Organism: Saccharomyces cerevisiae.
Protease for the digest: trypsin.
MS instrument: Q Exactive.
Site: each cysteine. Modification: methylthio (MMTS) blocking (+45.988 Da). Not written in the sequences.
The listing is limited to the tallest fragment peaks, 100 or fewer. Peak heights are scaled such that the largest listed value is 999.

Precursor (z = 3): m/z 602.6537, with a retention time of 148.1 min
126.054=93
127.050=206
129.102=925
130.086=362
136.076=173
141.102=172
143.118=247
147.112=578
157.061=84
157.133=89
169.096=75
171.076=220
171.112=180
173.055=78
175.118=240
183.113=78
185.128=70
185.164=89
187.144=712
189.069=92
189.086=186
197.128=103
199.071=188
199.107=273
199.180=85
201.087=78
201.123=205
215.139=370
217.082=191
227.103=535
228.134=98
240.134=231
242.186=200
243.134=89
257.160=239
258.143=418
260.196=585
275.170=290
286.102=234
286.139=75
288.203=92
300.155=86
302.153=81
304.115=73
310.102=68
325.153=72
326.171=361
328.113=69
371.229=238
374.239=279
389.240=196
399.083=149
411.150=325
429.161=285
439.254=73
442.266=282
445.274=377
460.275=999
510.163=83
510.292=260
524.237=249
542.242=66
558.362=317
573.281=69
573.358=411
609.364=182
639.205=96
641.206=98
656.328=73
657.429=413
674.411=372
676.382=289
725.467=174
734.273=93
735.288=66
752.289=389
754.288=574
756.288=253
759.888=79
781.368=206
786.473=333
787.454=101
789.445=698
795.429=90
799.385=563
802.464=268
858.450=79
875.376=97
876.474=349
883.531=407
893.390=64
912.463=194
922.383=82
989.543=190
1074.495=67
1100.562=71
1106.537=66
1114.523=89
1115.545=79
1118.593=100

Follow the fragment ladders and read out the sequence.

For the precursor at m/z 602.6537 in charge state 3+, the neutral mass is 1804.939 Da.

The y ions, taken from the C-terminus, build up from water plus a proton (19.018):
y1 147.112: +128.094 = K
y2 260.196: +113.084 = L/I
y3 389.240: +129.044 = E
y4 460.275: +71.035 = A
y5 573.358: +113.083 = L/I
y6 674.411: +101.053 = T
y7 789.445: +115.034 = D
y8 876.474: +87.029 = S
y9 989.543: +113.069 = L/I
y10 1118.593: +129.050 = E
The whole peptide (MH+) lies 687.35 above the last y ion, matching an unassigned stretch

What the steps support is [gap 687.35]ELSDTLAELK; they leave the rest open. Read L as L or I.

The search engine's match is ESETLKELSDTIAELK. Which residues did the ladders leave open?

Gap 687.35 -> ESETLK (687.344)
The whole peptide comes to 1804.931 Da, against 1804.939 measured.

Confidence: 0.99
Matched peaks:
m/z 147.112: y1+
m/z 260.196: y2+
m/z 389.240: y3+
m/z 460.275: y4+
m/z 573.358: y5+
m/z 674.411: y6+
m/z 789.445: y7+
m/z 876.474: y8+
m/z 989.543: y9+
m/z 1118.593: y10+
m/z 795.429: y14++
m/z 217.082: b2+
m/z 129.102: y1-H2O+
m/z 130.086: y1-NH3+
m/z 242.186: y2-H2O+
m/z 371.229: y3-H2O+
m/z 442.266: y4-H2O+
m/z 858.450: y8-H2O+
m/z 1100.562: y10-H2O+
m/z 199.071: b2-H2O+
m/z 328.113: b3-H2O+
m/z 429.161: b4-H2O+
m/z 542.242: b5-H2O+
m/z 799.385: b7-H2O+
m/z 912.463: b8-H2O+
m/z 1114.523: b10-H2O+
m/z 189.086: a2+
m/z 286.102: SDT-H2O internal
m/z 304.115: SDT internal